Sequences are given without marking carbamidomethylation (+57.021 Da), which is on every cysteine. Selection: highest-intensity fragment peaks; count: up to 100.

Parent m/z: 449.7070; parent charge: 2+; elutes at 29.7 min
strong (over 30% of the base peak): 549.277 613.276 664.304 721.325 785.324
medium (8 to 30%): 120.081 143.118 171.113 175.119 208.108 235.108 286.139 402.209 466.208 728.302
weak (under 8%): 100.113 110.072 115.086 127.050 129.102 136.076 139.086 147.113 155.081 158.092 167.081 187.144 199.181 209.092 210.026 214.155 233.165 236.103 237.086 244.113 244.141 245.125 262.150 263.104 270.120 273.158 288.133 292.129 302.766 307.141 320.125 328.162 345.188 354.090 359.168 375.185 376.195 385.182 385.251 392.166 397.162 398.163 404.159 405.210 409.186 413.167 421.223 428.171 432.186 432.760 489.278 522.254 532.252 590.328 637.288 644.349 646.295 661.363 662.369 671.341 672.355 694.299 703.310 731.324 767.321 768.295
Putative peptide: IGDFGM(+15.99)SR (99%)
Modified residues: oxidation on M6
Elemental formula: C37H59N11O13S
Monoisotopic mass: 897.4015 Da
Precursor error: -2.2 ppm
Bonds covered: 7 of 7
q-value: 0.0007
Observed mass: 897.399 Da
Residues the ladder does not order: none
Peaks accounted for: 120.081: immonium F, 143.118: a2, 158.092: y1-NH3, 171.113: b2, 175.119: y1, 235.108: int. DF-CO, 244.141: y2-H2O, 245.125: y2-NH3, 262.150: y2, 263.104: int. DF, 286.139: b3, 307.141: y5++, 320.125: int. GDF, 345.188: y3-CH4SO, 402.209: y4-CH4SO, 409.186: y3, 466.208: y4, 549.277: y5-CH4SO, 613.276: y5, 664.304: y6-CH4SO, 721.325: y7-CH4SO, 728.302: y6, 767.321: y7-H2O, 768.295: y7-NH3, 785.324: y7

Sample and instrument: Organisms in this study: Mus musculus and Rattus norvegicus. Recorded for this sample: genotype: T178B knockdown (shRNA); treatment: affinity purification with anti-PTPRS; method: Q Exactive HF-X, HCD top25. Enzyme used for proteolysis: trypsin.